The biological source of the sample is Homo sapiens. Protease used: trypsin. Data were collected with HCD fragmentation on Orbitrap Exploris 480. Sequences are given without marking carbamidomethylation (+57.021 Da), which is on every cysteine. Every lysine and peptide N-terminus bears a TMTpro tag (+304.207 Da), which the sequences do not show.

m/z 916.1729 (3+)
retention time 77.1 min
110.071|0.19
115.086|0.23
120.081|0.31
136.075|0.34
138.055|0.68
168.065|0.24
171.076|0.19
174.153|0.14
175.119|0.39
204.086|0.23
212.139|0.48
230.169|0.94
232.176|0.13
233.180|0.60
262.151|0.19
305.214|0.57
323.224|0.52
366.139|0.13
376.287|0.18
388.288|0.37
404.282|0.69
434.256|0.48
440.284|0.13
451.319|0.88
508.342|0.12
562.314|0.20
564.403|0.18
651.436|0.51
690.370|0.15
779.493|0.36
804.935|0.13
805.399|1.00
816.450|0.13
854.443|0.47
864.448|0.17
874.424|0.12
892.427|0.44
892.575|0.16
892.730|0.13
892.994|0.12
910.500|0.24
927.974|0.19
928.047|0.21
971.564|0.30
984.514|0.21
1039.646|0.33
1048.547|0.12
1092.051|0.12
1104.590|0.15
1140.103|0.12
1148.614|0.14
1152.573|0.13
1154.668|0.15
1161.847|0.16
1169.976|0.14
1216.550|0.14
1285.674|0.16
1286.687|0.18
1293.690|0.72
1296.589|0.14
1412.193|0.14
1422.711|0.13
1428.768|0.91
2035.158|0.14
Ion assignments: 451.319 is y1, 564.403 is y2, 651.436 is y3, 779.493 is y4, 892.575 is y5, 1039.646 is y6, 1154.668 is y7, 928.047 is y11^2+, 971.564 is y12^2+, 434.256 is b1, 562.314 is b2, 690.370 is b3, 805.399 is b4, 892.427 is b5, 854.443 is b10^2+, 927.974 is b11^2+, 984.514 is b12^2+, 1048.547 is b13^2+, 1148.614 is b15^2+, 874.424 is b5-H2O, 910.500 is prec-NH3^3+, 816.450 is internal-PGNKD, 120.081 is immonium F, 305.214 is cleaved tag
Likeliest peptide: EQQDSPGNKDFLQSLK (99%)
Modified residues: only the fixed ones
Elemental formula: C102[13C]21H199N25[15N]6O38
Share of listed intensity explained: 41%
Protein: Alpha-2-antiplasmin (SERPINF2, P08697)
Species: Homo sapiens
Neutral mass: 2745.497 Da
Order not shown by the fragments: P6-K9